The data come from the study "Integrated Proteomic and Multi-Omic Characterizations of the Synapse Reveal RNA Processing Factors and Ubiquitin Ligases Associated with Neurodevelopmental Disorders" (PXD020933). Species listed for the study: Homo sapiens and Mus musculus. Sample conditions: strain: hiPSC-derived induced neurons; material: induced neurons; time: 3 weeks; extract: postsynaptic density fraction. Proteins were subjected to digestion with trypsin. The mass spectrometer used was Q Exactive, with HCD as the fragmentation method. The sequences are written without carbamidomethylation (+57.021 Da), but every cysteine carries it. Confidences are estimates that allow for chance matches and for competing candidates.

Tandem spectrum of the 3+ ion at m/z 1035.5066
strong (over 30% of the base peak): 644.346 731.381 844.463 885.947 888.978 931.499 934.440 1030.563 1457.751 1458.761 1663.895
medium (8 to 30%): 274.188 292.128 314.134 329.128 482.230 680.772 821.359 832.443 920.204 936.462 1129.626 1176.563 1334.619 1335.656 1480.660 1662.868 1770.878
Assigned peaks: 274.188 [y2 +VR]; 644.346 [y6]; 731.381 [y7 +S]; 844.463 [y8 +L]; 931.499 [y9 +S]; 1030.563 [y10 +V]; 1129.626 [y11 +V]; 1457.751 [y14 +PAC]; 1770.878 [y17 +PDT]; 885.947 [y17++]; 936.462 [y18++ +T]; 821.359 [b8]; 934.440 [b9 +L]; 1176.563 [b11 +LE]; 1334.619 [b13 +GT]; 314.134 [int. TPD]; 329.128 [int. PAC]; 1458.761 [y14 13C]
Ranked matches:
  M(ox)GVEAVM(ox)ALLEGTPDTPACVVSLSGNQAVR - very likely, 90%
Modifications: oxidation on M1 and oxidation on M7; Molecular formula: C129H218N36O46S3; Precursor error: -0.3 ppm; Bond coverage: 13 of 29; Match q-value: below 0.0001; Measured neutral mass: 3103.498 Da